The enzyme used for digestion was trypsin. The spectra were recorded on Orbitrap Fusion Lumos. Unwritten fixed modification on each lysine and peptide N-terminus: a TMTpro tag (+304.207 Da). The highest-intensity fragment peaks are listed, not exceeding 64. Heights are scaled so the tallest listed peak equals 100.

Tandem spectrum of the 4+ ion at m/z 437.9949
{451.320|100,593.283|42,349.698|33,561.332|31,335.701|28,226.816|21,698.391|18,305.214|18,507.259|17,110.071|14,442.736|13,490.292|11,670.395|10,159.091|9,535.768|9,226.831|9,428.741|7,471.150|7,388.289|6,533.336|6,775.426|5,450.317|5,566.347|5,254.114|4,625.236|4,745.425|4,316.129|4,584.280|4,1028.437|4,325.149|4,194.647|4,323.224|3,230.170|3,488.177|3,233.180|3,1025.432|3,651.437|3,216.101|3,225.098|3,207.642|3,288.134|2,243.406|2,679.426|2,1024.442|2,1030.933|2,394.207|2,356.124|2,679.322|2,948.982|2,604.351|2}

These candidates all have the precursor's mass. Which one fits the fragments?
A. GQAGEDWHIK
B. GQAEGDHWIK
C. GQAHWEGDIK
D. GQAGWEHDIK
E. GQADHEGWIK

C. Ion types: b and y; matched: 4 for A, 4 for B, 10 for C, 6 for D and 4 for E.

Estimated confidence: 0.99
What each peak is: immonium H = 110.071, immonium W = 159.091, int WE-CO = 288.134, intact tag = 305.214, int WE = 316.129, b4++ = 349.698, b5++ = 442.736, y1 = 451.320, int WEGD = 488.177, b2 = 490.292, b6++ = 507.259, a3 = 533.336, b7++ = 535.768, b3 = 561.332, b8-H2O++ = 584.280, b8++ = 593.283, a4 = 670.395, y3 = 679.426, b4 = 698.391